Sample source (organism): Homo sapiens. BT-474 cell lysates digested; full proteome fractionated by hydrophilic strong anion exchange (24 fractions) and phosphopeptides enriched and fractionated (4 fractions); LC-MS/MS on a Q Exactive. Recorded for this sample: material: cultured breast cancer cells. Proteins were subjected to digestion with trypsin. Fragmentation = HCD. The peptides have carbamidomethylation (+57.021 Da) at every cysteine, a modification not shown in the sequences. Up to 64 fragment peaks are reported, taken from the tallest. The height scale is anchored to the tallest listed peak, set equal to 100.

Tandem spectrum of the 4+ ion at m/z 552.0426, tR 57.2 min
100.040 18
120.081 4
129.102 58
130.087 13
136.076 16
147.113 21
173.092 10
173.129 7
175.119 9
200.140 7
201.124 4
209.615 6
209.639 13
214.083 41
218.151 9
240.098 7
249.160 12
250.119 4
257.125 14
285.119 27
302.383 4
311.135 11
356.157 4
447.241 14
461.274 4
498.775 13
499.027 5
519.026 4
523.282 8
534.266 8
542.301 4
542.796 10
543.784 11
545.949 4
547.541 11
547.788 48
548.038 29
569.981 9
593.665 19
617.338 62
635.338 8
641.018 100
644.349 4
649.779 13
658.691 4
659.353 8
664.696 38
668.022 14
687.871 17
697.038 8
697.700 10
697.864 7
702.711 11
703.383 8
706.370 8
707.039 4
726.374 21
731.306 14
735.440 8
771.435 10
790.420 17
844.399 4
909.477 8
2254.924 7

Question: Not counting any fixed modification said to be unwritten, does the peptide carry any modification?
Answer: Yes, report acetylation on the N-terminus.

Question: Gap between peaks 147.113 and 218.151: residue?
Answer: gap=71.038; residue=alanine (A); residue mass=71.037

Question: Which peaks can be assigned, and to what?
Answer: 147.113 (y1), 218.151 (y2), 735.440 (y6), 461.274 (y8^2), 697.864 (y12^2), 726.374 (y13^2), 790.420 (y14^2), 569.981 (y15^3), 593.665 (y16^3), 617.338 (y17^3), 641.018 (y18^3), 664.696 (y19^3), 498.775 (y19^4), 702.711 (y20^3), 100.040 (b1), 214.083 (b2), 285.119 (b3), 356.157 (b4), 129.102 (y1-H2O), 130.087 (y1-NH3), 200.140 (y2-H2O), 201.124 (y2-NH3), 257.125 (a3), 547.541 (prec-H2O^4), 547.788 (prec-NH3^4), 120.081 (imm F), 499.027 (y19^4 iso1), 548.038 (prec-NH3^4 iso1)

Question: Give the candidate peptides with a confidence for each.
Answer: (+42.01)-GNAAAAKKGSEQESVKEFLAK - 0.99